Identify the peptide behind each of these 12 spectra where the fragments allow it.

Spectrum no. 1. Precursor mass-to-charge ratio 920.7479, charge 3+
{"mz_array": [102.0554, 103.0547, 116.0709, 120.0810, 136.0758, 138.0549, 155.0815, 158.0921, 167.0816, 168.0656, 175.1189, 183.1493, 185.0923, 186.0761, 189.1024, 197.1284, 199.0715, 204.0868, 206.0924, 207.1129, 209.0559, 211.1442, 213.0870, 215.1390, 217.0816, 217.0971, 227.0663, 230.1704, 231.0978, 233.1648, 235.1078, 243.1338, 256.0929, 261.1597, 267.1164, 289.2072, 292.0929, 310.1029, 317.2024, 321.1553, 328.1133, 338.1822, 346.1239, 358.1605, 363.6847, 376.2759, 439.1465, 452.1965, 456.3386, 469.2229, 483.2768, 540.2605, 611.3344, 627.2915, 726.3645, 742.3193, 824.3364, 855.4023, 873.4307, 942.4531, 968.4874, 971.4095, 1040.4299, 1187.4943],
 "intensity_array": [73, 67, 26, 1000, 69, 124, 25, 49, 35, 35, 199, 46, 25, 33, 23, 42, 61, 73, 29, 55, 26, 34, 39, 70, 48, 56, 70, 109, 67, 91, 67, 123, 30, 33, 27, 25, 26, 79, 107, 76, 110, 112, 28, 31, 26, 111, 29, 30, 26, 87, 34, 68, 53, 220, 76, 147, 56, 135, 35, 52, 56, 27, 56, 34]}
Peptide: [TMT6plex]-SPS[Phospho]QDFSFIEDTEILDSAMYR [95%] / [TMT6plex]-S[Phospho]PSQDFSFIEDTEILDSAMYR [5%]
These differ only in where the modification sits.
Ions assigned (best match): imm. E = 102.06 | imm. F = 120.08 | imm. Y = 136.08 | y1-17 = 158.09 | y1 = 175.12 | internal DT-18 = 199.07 | internal FS-28 = 207.11 | internal TE-18 = 213.09 | internal IE-28 = 215.14 | internal DT = 217.08 | internal FS-18 = 217.10 | cleaved tag = 230.17 | internal TE = 231.10 | internal FI-28 = 233.16 | internal FS = 235.11 | internal IE = 243.13 | internal FI = 261.16 | a1 = 289.21 | b1 = 317.20 | y2-17 = 321.16 | internal EDT-18 = 328.11 | y2 = 338.18 | internal EDT = 346.12 | internal IED = 358.16 | y3-17 = 452.20 | y3 = 469.22 | b3-98 = 483.28 | y4 = 540.26 | b4-98 = 611.33 | y5 = 627.29 | b5-98 = 726.36 | y6 = 742.32 | b5 = 824.34 | y7 = 855.40 | b6-98 = 873.43 | y8 = 968.49 | b6 = 971.41 | b7-18 = 1040.43 | b8-18 = 1187.49

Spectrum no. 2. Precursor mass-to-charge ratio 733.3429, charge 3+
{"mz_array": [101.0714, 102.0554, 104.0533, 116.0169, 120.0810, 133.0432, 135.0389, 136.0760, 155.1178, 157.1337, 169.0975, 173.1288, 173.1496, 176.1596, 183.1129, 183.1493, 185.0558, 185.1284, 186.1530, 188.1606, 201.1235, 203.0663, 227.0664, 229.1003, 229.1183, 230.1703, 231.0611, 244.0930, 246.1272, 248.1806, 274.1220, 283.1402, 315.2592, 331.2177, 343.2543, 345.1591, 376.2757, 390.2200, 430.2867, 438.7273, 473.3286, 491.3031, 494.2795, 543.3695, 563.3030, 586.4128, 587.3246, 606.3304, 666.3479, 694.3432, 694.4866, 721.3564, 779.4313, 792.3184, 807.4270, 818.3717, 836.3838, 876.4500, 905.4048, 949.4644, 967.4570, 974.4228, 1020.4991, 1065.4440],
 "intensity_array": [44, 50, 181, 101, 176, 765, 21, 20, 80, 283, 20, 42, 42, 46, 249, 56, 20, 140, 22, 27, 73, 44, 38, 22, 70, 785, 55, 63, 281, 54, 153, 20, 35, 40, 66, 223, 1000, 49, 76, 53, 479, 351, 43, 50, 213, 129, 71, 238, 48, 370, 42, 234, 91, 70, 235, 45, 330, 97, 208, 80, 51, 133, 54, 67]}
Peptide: [TMT6plex]-TYS[Phospho]MIC[Carbamidomethyl]LAIDDDDK[TMT6plex] [99%]
Ions assigned: imm. M = 104.05 | imm. C(cam) = 133.04 | imm. Y = 136.08 | internal LA-28 = 157.13 | internal LA = 185.13 | internal ID-28 = 201.12 | internal DD-28 = 203.07 | internal ID = 229.12 | cleaved tag = 230.17 | internal DD = 231.06 | internal IC[Carbamidomethyl]-28 = 246.13 | internal IC[Carbamidomethyl] = 274.12 | b1 = 331.22 | internal C[Carbamidomethyl]LA = 345.16 | y1 = 376.28 | y2 = 491.30 | b2 = 494.28 | b3-98 = 563.30 | y3 = 606.33 | b4-98 = 694.34 | y4 = 721.36 | b4 = 792.32 | b5-98 = 807.43 | y5-18 = 818.37 | y5 = 836.38 | b5 = 905.40 | y6 = 949.46 | b6-98 = 967.46 | y7 = 1020.50 | b6 = 1065.44

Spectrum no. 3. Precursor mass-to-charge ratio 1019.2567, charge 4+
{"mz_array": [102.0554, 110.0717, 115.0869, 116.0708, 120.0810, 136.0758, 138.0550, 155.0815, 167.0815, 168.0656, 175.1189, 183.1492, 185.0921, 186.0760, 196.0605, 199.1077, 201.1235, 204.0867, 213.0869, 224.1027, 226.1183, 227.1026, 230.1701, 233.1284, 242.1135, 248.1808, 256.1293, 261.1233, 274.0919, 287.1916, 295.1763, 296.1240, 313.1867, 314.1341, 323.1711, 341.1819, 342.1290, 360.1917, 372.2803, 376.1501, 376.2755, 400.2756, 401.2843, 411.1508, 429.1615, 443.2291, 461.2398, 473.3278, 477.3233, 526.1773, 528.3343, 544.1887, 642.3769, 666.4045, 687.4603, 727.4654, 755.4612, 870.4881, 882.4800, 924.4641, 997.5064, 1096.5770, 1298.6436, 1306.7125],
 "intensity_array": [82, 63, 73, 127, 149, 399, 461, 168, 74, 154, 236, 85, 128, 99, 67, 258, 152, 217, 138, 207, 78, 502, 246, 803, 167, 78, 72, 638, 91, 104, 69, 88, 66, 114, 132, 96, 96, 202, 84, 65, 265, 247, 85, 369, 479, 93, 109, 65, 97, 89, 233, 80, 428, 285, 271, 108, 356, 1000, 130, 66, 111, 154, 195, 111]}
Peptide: unidentified

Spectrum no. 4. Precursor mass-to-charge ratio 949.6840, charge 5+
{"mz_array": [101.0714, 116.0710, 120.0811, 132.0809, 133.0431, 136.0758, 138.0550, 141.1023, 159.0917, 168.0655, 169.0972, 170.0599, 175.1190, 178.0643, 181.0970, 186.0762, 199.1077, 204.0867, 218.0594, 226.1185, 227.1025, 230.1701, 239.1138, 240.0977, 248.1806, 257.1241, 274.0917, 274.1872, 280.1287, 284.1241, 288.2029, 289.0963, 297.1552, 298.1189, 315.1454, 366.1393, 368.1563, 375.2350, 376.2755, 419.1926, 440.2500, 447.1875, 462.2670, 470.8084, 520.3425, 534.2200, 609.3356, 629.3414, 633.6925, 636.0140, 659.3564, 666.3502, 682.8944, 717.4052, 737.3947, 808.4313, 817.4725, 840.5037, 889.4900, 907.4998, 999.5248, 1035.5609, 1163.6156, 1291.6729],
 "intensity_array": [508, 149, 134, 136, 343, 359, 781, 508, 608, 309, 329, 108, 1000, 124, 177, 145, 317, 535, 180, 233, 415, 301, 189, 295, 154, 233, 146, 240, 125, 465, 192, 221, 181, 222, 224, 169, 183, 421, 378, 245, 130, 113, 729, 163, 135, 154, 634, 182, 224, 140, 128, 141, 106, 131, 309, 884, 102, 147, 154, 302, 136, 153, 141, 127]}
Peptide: no peptide assigned

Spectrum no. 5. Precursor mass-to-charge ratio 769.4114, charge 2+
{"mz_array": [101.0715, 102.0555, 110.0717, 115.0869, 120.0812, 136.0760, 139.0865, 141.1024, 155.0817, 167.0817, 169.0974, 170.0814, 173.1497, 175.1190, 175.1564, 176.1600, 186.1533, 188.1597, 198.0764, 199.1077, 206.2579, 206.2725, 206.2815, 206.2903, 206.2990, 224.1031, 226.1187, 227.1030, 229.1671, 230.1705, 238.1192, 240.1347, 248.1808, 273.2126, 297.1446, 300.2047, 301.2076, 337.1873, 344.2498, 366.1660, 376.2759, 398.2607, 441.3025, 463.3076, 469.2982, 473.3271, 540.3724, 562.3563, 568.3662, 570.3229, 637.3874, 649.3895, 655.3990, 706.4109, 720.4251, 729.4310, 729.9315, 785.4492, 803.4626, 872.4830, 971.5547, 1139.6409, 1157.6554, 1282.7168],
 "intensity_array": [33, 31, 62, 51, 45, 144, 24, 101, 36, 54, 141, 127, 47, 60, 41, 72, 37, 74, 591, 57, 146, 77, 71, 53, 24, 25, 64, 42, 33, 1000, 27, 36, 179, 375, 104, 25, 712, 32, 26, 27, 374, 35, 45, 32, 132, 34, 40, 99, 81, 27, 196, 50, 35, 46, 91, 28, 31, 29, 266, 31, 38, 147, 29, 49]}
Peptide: [TMT6plex]-APAVS[Phospho]PGSWK[TMT6plex] [99%]
Ions assigned: internal PA-28 = 141.10 | internal PG = 155.08 | internal PA = 169.10 | cleaved tag = 230.17 | a1 = 273.21 | b1 = 301.21 | y1 = 376.28 | b2 = 398.26 | a3 = 441.30 | b3 = 469.30 | a4 = 540.37 | y2 = 562.36 | b4 = 568.37 | y9-98(2+) = 570.32 | b5-98 = 637.39 | y3 = 649.39 | y4 = 706.41 | prec-98(2+) = 720.43 | y5-18 = 785.45 | y5 = 803.46 | y6-98 = 872.48 | y7-98 = 971.55 | y9-98 = 1139.64

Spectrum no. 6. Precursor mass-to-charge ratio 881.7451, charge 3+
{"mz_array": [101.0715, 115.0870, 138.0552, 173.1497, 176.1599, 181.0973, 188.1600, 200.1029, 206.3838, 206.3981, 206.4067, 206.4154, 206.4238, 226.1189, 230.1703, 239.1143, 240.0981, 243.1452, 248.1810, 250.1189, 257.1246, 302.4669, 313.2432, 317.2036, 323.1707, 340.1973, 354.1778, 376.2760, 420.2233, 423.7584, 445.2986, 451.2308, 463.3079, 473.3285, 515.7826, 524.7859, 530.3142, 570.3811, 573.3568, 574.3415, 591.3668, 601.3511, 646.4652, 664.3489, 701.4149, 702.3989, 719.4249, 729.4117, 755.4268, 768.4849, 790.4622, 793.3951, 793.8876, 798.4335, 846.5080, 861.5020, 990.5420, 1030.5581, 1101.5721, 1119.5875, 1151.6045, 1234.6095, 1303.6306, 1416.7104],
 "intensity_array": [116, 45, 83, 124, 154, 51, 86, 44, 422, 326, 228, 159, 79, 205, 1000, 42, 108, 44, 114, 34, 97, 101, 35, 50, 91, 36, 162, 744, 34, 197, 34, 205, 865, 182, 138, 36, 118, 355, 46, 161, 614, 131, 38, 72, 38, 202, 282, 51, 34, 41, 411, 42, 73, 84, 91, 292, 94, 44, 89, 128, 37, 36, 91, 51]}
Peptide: none found

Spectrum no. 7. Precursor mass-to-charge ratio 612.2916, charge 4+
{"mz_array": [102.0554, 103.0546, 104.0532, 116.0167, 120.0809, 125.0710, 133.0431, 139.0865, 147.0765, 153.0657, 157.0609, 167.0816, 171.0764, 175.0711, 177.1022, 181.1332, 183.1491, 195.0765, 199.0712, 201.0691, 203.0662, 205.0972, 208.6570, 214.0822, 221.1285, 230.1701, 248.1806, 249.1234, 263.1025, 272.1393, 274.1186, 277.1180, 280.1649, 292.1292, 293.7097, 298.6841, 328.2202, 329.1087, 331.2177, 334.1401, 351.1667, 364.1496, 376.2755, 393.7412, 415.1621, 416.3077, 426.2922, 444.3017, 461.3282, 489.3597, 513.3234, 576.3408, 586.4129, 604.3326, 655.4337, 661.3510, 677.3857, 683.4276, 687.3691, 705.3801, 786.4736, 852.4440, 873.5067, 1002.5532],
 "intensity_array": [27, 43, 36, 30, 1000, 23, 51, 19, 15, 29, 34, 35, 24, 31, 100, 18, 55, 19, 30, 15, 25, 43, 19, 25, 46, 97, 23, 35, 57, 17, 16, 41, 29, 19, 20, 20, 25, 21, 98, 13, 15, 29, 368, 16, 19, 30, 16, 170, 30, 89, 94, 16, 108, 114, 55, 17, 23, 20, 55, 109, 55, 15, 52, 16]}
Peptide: no peptide assigned

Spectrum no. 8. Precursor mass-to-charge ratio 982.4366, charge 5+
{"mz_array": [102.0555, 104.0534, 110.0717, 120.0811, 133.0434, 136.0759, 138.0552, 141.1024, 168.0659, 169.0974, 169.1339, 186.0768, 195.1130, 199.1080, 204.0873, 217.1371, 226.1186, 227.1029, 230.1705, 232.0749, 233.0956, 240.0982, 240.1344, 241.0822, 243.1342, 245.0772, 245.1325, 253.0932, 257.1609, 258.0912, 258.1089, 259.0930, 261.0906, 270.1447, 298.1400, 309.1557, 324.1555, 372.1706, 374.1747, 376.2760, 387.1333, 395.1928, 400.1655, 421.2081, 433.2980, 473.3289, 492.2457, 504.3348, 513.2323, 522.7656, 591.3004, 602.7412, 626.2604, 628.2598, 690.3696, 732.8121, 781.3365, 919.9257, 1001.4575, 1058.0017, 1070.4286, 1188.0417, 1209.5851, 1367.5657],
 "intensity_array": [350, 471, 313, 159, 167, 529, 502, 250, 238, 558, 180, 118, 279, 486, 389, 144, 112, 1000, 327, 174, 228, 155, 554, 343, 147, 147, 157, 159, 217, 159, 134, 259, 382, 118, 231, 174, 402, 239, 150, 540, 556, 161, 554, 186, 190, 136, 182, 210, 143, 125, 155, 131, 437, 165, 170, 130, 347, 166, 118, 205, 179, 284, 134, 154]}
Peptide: no peptide assigned

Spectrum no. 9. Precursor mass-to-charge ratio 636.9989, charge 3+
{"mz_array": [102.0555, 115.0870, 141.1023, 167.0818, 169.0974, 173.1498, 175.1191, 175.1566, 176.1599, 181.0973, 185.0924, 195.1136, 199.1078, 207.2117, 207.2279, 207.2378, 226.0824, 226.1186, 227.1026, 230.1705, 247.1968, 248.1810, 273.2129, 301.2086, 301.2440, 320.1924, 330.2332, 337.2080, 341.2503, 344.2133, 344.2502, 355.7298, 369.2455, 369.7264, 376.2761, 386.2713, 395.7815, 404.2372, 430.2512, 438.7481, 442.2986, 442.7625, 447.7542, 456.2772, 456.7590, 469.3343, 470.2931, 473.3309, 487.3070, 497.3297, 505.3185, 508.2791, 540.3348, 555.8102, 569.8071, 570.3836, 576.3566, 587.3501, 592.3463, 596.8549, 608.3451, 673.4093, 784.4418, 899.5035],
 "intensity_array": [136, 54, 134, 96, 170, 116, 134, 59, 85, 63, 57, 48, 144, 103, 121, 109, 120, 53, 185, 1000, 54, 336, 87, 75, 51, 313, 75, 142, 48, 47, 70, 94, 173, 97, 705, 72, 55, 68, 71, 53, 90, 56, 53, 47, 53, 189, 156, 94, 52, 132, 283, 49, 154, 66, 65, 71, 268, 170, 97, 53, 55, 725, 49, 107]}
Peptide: [TMT6plex]-RSPS[Phospho]VSSPEPAEK[TMT6plex] [85%] / [TMT6plex]-RS[Phospho]PSVSSPEPAEK[TMT6plex] [10%]
These differ only in where the modification sits.
Ions assigned (best match): imm. E = 102.06 | cleaved tag = 230.17 | b4-98(2+) = 320.19 | y4(2+) = 337.21 | b5-98(2+) = 369.73 | y1 = 376.28 | b1 = 386.27 | b2-17 = 456.28 | b7-98(2+) = 456.76 | y2-18 = 487.31 | y2 = 505.32 | b9-98(2+) = 569.81 | y3 = 576.36 | y4 = 673.41 | y5-18 = 784.44 | y6 = 899.50

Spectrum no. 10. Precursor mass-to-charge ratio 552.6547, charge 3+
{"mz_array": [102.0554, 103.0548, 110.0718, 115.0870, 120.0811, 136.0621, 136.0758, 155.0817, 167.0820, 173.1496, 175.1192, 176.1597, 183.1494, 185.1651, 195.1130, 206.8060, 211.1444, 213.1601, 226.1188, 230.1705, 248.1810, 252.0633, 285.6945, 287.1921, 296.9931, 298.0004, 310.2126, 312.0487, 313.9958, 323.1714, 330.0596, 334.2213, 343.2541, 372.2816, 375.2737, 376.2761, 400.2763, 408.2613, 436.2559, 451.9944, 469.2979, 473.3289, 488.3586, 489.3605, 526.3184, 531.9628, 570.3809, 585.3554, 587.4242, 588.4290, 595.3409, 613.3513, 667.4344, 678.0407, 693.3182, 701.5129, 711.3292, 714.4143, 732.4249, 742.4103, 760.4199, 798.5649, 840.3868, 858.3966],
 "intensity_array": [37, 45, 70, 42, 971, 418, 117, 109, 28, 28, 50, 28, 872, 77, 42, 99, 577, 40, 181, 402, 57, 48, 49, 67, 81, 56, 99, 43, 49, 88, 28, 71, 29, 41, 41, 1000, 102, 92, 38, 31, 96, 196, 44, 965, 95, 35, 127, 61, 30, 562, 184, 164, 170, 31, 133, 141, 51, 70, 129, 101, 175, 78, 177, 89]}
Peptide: [TMT6plex]-GLS[Phospho]GSFPLVLK[TMT6plex] [99%]
Ions assigned: imm. F = 120.08 | internal PL-28 = 183.15 | internal LV-28 = 185.17 | internal PL = 211.14 | internal LV = 213.16 | cleaved tag = 230.17 | b1 = 287.19 | internal PLV = 310.21 | a2 = 372.28 | y1 = 376.28 | b2 = 400.28 | b3-98 = 469.30 | y2 = 489.36 | b4-98 = 526.32 | y3 = 588.43 | b5-98 = 613.35 | b5-18 = 693.32 | y4 = 701.51 | b5 = 711.33 | b6-98 = 760.42 | y5 = 798.56 | b6-18 = 840.39 | b6 = 858.40

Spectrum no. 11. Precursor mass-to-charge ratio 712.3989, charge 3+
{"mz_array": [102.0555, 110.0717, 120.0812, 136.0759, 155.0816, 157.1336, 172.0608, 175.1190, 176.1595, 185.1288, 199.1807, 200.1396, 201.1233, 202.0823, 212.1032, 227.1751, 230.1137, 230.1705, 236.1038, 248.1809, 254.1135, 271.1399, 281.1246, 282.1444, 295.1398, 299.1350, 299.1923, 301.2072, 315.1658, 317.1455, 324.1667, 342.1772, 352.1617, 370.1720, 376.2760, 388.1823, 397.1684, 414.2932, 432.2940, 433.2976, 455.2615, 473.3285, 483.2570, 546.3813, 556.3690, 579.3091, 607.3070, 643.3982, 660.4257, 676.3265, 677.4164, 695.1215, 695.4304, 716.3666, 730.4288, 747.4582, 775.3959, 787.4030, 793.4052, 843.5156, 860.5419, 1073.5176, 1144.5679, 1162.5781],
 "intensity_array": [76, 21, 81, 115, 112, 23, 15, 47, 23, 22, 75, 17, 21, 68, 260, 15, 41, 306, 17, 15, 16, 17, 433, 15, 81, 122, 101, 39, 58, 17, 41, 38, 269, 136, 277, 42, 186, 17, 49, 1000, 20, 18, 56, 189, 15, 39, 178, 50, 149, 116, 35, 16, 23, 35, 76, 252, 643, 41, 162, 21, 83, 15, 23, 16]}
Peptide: [TMT6plex]-S[Phospho]PISVPGGSALISNLGK[TMT6plex] [99%]
Ions assigned: internal PG = 155.08 | internal AL-28 = 157.13 | internal AL = 185.13 | internal LI-28 = 199.18 | internal IS = 201.12 | internal SN = 202.08 | internal PGG = 212.10 | internal LI = 227.18 | cleaved tag = 230.17 | internal PGGS = 299.14 | internal ISN = 315.17 | internal PGGSA = 370.17 | y1 = 376.28 | b1 = 397.17 | y2 = 433.30 | internal PGGSAL = 483.26 | y3 = 546.38 | a3 = 579.31 | b3 = 607.31 | y4-17 = 643.40 | y4 = 660.43 | b4-18 = 676.33 | b5-98 = 695.43 | y5-17 = 730.43 | y5 = 747.46 | b5-18 = 775.40 | b5 = 793.41 | y6-17 = 843.52 | y6 = 860.54 | b9-18 = 1073.52 | b10-18 = 1144.57 | b10 = 1162.58

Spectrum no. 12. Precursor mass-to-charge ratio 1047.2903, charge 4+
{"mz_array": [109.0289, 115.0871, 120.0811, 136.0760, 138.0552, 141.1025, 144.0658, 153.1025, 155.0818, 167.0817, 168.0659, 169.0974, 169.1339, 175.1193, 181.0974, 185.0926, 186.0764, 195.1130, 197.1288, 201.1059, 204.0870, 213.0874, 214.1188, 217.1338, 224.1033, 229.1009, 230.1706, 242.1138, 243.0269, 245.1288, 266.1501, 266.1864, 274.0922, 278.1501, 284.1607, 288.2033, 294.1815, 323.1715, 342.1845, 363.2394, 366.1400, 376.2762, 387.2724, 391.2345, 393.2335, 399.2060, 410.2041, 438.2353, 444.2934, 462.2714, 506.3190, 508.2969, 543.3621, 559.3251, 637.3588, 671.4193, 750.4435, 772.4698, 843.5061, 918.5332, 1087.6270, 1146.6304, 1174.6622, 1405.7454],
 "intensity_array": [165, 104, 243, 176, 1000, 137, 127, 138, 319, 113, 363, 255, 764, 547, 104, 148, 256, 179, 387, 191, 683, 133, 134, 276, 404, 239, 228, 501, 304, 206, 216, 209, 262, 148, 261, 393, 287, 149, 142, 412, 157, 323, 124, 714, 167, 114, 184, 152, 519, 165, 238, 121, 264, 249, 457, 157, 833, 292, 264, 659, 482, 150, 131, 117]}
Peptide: no reliable match

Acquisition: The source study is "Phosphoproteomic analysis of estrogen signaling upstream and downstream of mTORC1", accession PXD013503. The sample was prepared from Homo sapiens. The measurements were made on Q Exactive.